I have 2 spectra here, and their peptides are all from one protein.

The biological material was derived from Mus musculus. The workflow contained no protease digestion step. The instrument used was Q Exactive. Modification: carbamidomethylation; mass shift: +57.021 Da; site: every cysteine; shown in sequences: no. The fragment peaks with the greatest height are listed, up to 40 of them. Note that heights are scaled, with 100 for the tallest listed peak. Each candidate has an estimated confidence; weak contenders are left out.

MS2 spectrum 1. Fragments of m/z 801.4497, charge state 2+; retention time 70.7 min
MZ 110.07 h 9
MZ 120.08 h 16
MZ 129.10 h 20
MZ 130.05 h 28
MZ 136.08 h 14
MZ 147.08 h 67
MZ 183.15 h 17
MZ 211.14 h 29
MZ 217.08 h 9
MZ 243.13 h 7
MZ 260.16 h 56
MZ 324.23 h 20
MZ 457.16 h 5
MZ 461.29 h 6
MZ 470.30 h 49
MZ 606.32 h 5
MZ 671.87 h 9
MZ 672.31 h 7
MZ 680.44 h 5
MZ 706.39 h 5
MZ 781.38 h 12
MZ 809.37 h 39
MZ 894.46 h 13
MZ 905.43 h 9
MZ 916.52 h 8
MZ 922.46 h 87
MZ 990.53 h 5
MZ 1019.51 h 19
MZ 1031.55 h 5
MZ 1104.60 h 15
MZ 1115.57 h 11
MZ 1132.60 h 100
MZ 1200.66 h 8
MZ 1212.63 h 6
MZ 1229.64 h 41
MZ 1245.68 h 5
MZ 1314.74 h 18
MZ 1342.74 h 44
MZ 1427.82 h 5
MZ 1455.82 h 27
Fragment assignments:
  147.08 y1 +Q
  260.16 y2 +L
  470.30 y4 +PL
  680.44 y6 +PL
  217.08 b2 +TD
  809.37 b7
  922.46 b8 +L
  1019.51 b9 +P
  1132.60 b10 +L
  1229.64 b11 +P
  1342.74 b12 +L
  671.87 b12^2+
  1455.82 b13 +L
  130.05 y1-NH3
  243.13 y2-NH3
  905.43 b8-NH3
  1115.57 b10-NH3
  1212.63 b11-NH3
  781.38 a7
  894.46 a8
  1104.60 a10
  1314.74 a12
  1427.82 a13
  183.15 LP-CO internal
  211.14 LP internal
  324.23 LPL internal
  461.29 LHLP internal
  110.07 H immonium
Proposed sequence: TDVENLHLPLPLLQ - near certain, 99%

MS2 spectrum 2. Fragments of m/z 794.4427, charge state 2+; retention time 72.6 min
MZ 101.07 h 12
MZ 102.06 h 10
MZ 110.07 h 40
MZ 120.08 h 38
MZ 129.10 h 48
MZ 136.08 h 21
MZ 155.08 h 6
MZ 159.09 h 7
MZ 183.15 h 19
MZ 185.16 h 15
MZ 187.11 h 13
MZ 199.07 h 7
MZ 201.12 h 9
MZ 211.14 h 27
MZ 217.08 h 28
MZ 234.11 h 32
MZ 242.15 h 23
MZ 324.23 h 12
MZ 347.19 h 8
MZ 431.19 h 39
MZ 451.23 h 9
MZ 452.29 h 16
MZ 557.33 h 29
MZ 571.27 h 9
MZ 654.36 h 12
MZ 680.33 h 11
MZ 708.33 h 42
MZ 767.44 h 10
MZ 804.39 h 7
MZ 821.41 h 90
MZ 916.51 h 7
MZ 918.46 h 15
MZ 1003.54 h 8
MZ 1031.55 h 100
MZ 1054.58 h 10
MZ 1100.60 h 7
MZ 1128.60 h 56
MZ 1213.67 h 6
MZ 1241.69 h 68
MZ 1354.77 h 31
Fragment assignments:
  234.11 y2 +QS
  347.19 y3 +L
  557.33 y5 +PL
  571.27 b5
  708.33 b6 +H
  821.41 b7 +L
  918.46 b8 +P
  1031.55 b9 +L
  1128.60 b10 +P
  1241.69 b11 +L
  1354.77 b12 +L
  217.08 y2-NH3
  804.39 b7-NH3
  451.23 b8-NH3^2+
  187.11 a2
  680.33 a6
  1100.60 a10
  183.15 LP-CO internal
  211.14 LP internal
  242.15 LQ internal
  324.23 LPL internal
  452.29 PLLQ internal
  101.07 Q immonium
  102.06 E immonium
  110.07 H immonium
Proposed sequence: DVENLHLPLPLLQS - near certain, 99%

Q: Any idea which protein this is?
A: Beta-casein (CSN2, P02666, Bos taurus).

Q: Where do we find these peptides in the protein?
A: TDVENLHLPLPLLQ (143-156), DVENLHLPLPLLQS (144-157).

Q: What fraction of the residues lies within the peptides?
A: Residue count: 15 covered of 224 total (7%).